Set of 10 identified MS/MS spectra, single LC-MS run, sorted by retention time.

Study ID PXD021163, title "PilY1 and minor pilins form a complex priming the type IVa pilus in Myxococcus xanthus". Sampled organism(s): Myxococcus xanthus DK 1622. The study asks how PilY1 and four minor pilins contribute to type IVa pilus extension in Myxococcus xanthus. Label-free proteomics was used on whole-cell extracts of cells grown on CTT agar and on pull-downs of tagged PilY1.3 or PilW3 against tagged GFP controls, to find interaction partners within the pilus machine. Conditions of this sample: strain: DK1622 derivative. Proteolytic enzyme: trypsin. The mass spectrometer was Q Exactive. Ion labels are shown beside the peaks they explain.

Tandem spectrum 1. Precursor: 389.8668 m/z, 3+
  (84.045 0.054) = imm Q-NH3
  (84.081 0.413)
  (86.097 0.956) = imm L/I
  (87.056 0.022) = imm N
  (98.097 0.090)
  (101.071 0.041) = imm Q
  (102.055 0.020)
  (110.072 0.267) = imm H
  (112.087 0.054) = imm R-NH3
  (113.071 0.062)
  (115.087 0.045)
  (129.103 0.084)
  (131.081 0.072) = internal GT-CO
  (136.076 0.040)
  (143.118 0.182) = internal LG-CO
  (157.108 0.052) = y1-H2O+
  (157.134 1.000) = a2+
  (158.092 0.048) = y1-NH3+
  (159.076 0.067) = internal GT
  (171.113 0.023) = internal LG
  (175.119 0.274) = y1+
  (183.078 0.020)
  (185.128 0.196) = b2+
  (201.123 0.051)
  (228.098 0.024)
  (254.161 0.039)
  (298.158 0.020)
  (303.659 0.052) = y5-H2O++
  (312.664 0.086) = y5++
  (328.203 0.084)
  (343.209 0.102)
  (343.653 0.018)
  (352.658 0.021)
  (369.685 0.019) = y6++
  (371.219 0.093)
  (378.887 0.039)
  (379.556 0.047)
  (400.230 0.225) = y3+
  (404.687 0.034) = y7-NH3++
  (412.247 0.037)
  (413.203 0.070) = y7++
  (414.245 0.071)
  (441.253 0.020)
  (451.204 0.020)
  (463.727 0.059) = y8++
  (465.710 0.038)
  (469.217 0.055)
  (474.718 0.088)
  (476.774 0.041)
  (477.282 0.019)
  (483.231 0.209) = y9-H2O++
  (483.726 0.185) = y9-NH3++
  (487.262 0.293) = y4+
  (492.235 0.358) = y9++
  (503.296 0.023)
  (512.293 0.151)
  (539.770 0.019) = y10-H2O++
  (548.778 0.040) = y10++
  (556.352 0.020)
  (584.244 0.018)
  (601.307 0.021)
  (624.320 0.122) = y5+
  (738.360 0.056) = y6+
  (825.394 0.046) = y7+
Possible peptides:
1. ALGTSNHSPQR (confidence 0.99)
Protein match: Oxidoreductase, aldo/keto reductase family (MXAN_0391, Q1DFB1); Location: 157-167; Residues the ladder does not order: P9-Q10

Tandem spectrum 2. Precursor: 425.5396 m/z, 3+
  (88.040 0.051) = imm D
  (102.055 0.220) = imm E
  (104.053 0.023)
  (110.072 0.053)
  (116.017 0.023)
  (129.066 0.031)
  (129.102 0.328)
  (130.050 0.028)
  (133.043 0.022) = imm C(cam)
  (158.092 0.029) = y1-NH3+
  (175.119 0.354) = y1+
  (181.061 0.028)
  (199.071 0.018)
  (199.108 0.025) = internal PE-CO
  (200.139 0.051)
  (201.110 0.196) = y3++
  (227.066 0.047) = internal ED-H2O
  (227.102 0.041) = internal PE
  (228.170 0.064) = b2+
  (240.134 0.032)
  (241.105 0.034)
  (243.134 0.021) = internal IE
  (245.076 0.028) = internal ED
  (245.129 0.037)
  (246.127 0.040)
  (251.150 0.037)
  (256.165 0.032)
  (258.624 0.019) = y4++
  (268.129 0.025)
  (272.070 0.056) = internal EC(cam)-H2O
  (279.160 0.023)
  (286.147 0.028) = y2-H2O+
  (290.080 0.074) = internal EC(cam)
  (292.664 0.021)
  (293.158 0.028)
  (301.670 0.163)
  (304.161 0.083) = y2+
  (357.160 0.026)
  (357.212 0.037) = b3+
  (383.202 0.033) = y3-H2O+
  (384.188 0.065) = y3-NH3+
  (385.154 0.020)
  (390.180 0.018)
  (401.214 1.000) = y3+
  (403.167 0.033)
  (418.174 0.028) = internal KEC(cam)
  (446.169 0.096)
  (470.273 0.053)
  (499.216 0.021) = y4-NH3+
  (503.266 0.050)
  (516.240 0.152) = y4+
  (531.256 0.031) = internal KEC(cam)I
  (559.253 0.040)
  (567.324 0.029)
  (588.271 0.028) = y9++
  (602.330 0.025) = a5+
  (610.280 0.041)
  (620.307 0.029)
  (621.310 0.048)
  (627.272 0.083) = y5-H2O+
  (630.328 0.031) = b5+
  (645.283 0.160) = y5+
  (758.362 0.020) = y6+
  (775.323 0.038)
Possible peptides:
1. VKEC(cam)IEDPER (confidence 0.99)
Protein match: Dihydrolipoyllysine-residue succinyltransferase component of 2-oxoglutarate dehydrogenase complex (sucB, Q1CZK2); Location: 384-393; Residues the ladder does not order: none

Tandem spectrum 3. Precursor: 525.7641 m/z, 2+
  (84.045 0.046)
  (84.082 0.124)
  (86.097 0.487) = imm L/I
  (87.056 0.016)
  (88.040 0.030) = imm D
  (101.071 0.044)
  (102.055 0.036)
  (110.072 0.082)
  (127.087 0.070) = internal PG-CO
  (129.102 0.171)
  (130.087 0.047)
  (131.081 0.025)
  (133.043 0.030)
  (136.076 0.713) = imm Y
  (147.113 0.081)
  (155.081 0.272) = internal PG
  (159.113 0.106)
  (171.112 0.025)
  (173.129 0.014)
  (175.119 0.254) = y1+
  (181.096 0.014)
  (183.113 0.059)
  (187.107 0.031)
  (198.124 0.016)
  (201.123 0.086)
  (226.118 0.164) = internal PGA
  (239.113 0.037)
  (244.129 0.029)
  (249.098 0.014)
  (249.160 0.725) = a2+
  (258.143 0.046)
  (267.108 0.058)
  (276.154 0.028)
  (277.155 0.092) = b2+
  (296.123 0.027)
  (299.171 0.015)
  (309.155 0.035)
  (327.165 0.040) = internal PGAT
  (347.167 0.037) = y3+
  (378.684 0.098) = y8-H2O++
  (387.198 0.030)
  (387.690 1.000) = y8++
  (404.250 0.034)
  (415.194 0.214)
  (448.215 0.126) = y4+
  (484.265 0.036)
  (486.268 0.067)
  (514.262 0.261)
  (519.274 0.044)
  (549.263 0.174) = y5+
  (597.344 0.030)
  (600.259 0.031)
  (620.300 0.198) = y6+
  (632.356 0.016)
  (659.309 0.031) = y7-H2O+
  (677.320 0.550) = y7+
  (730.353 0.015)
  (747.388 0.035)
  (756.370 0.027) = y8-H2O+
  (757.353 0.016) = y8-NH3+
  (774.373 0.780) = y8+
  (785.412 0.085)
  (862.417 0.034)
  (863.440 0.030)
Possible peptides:
1. YIPGATTGDR (confidence 0.99)
Protein match: von Willebrand factor type A domain protein (MXAN_0776, Q1DE81); Location: 151-160; Residues the ladder does not order: Y1-I2, G8-D9

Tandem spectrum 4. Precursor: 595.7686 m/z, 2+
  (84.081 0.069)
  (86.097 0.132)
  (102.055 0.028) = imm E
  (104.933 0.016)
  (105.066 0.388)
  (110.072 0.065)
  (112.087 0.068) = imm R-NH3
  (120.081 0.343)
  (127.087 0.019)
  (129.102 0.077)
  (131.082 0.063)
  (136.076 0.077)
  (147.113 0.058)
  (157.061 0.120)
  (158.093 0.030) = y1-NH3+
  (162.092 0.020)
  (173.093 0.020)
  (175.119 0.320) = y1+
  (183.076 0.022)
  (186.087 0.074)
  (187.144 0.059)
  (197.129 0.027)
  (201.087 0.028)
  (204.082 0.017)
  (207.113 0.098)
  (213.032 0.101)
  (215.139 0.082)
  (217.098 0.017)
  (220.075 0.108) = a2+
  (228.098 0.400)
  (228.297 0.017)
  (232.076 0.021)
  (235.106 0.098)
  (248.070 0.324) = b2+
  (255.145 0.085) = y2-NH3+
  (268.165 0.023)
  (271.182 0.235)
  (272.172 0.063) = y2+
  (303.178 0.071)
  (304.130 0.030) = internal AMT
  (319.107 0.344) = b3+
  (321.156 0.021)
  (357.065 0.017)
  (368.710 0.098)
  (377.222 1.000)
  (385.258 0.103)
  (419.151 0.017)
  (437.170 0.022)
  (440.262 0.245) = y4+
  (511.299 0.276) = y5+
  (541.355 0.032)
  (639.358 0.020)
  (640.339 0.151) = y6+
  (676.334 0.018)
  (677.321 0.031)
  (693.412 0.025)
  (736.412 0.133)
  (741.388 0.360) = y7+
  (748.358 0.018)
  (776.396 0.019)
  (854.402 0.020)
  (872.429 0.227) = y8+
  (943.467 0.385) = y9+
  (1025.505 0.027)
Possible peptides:
1. SC(cam)AMTEAPAPR (confidence 0.99)
Protein match: [acyl-carrier-protein] S-malonyltransferase (fabD, Q1D5F1); Location: 325-335; Residues the ladder does not order: S1-C2, P8-A9

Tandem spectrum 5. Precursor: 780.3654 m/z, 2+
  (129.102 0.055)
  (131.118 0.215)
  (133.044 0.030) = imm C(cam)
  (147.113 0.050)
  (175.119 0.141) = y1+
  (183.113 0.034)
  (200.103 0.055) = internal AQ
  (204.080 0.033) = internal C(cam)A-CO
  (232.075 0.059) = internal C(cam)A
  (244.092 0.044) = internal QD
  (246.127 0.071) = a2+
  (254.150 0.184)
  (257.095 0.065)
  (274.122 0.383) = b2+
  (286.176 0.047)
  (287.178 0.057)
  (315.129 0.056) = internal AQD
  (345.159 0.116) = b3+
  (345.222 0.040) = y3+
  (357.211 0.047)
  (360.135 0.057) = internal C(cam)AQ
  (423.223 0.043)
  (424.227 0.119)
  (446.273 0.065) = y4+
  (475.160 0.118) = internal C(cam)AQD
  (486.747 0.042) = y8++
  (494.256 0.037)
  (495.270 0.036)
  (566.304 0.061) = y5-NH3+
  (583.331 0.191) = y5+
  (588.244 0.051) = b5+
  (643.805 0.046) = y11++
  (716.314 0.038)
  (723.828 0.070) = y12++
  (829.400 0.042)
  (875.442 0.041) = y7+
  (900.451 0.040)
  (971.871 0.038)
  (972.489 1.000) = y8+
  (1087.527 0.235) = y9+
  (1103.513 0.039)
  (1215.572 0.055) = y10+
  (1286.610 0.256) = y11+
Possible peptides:
1. IC(cam)AQDPYEHTGLR (confidence 0.99)
Protein match: 3-dehydroquinate synthase (MXAN_3521, Q1D6K8); Location: 184-196; Residues the ladder does not order: Y7-E8, G11-L12

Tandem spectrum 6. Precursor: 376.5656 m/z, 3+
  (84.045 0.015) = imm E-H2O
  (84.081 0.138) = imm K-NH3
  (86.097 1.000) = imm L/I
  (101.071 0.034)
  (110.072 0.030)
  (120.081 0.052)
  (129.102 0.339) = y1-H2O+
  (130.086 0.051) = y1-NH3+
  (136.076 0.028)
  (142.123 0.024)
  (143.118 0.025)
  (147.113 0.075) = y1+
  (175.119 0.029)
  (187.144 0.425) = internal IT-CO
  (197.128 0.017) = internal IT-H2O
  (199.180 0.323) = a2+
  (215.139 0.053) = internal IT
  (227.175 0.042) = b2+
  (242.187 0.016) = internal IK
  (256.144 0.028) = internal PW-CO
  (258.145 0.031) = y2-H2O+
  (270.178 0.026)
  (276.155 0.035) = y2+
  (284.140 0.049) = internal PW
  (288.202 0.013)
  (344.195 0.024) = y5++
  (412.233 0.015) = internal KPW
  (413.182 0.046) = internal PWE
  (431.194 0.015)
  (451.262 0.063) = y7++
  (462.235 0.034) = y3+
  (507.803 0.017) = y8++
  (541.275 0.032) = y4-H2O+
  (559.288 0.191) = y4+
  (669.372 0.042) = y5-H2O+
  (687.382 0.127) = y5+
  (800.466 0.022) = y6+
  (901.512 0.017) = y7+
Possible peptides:
1. LITIKPWEK (confidence 0.99)
Protein match: Ribosome-recycling factor (frr, Q1D1I2); Location: 64-72; Residues the ladder does not order: none

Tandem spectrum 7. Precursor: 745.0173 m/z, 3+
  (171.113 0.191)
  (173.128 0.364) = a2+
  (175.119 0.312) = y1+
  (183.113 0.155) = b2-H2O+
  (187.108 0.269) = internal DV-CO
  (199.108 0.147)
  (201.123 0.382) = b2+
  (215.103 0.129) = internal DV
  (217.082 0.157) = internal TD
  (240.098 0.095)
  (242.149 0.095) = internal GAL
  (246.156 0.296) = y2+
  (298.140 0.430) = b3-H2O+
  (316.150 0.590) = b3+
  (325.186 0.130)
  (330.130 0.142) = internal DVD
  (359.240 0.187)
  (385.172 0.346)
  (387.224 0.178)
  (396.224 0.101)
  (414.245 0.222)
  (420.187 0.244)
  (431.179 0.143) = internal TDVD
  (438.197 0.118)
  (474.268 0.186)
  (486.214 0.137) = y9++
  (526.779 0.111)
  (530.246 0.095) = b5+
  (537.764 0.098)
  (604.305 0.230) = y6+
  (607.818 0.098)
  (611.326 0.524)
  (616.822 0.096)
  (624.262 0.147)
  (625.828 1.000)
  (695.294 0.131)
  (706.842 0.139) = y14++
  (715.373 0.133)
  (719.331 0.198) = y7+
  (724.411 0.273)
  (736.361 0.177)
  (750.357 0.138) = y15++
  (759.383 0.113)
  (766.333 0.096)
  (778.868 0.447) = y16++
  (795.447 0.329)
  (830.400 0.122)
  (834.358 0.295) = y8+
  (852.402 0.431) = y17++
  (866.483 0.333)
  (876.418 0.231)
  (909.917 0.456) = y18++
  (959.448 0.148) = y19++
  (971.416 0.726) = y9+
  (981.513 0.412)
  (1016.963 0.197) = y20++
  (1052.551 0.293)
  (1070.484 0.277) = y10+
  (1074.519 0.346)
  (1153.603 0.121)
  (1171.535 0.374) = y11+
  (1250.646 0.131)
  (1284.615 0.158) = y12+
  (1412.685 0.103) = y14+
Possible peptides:
1. VTDVDFGSGALTVHDDATGEAR (confidence 0.99)
Protein match: Kynurenine 3-monooxygenase (kmo, Q1DDU6); Location: 135-156; Residues the ladder does not order: V1-T2, G9-A10, A17-E20

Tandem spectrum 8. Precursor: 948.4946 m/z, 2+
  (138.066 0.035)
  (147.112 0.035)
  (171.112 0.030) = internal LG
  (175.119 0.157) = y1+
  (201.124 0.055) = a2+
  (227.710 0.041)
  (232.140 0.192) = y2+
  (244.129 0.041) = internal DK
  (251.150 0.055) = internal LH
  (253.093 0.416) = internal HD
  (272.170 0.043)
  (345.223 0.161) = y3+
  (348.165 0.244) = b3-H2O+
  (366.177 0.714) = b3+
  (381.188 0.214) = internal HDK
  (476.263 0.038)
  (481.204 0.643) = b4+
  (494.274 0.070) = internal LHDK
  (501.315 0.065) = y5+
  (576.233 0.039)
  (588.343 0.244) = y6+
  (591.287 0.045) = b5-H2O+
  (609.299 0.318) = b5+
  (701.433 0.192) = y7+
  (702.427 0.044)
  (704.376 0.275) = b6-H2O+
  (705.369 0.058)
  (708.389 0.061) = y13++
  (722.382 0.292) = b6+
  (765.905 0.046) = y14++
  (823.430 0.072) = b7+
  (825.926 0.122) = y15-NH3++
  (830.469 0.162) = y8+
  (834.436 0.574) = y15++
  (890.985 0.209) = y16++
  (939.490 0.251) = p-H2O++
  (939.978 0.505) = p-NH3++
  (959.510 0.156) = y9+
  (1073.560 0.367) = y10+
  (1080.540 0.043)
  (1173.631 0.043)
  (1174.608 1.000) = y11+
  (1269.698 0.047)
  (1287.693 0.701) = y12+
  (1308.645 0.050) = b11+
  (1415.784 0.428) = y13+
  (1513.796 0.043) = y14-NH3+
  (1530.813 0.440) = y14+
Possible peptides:
1. DLHDKLTNEEISGVLGR (confidence 0.99)
Protein match: Probable ATP-binding protein YbiT (MXAN_4586, Q1D3L9); Location: 404-420; Residues the ladder does not order: G13-V14

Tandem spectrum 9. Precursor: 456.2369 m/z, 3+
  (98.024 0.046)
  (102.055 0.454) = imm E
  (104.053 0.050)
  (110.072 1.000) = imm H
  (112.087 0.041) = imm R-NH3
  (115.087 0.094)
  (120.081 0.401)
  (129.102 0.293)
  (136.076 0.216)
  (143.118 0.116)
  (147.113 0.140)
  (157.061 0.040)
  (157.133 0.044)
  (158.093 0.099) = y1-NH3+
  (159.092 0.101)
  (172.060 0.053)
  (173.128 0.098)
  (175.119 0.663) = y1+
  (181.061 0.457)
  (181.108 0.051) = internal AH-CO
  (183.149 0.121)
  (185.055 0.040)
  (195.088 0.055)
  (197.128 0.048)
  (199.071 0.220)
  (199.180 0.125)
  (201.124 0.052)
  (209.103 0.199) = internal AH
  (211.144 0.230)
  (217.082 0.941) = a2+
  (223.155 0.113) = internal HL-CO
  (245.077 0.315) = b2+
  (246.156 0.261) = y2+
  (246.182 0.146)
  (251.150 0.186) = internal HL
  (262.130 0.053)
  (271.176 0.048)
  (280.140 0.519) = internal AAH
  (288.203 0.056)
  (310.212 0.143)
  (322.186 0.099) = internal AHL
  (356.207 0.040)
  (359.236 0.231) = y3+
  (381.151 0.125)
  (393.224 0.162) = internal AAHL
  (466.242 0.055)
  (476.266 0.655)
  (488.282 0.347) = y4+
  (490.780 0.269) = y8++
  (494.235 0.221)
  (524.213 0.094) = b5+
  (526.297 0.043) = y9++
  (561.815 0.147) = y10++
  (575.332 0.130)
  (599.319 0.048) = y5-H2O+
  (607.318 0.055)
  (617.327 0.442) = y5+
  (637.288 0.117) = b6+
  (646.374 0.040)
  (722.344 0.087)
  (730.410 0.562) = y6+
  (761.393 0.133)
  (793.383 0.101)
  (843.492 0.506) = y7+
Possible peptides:
1. DEAAHLLEEIAR (confidence 0.99)
Protein match: ATPase, AAA family (MXAN_3361, Q1D715); Location: 309-320; Residues the ladder does not order: D1-E2
Probably co-isolated: GHADLIDAVGMLR, charge 3, m/z 456.57; its peaks: 195.088: b2+ | 288.203: y2+ | 381.151: b4+ | 476.266: y4+ | 494.235: b5+ | 575.332: y5+ | 607.318: b6+ | 646.374: y6+ | 722.344: b7+ | 761.393: y7+ | 793.383: b8+

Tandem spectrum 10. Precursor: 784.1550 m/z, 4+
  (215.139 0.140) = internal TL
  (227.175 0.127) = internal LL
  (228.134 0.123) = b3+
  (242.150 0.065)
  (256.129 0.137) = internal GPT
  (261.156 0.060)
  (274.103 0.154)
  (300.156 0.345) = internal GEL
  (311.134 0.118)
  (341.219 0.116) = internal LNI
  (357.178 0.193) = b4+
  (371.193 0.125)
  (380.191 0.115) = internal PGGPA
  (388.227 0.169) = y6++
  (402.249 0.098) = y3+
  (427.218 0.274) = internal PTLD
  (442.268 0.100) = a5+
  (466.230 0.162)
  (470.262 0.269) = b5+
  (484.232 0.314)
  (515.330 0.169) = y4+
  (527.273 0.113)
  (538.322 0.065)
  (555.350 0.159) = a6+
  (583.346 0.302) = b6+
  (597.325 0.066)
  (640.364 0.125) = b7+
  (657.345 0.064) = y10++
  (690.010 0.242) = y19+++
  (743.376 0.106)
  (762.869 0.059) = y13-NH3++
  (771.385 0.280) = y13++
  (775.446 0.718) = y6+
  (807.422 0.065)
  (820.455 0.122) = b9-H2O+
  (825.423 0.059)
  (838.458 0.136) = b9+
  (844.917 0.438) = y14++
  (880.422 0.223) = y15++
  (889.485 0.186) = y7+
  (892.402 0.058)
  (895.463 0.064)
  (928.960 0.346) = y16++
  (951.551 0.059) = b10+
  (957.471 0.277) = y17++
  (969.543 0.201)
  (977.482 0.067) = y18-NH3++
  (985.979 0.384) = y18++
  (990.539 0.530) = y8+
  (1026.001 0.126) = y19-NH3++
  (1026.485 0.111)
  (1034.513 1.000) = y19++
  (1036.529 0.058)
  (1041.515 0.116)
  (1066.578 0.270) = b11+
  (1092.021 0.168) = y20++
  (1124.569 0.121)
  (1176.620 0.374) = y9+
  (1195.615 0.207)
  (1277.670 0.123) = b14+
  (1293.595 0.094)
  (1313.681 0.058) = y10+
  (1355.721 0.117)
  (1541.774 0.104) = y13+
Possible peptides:
1. AVGELLGPTLDPGGPAFGGNHWTNPYLNIR (confidence 0.99)
Protein match: Lipoprotein (MXAN_4747, Q1D364); Location: 89-118; Residues the ladder does not order: A1-G3, P8-T9, G18-N20, P25-Y26, N28-R30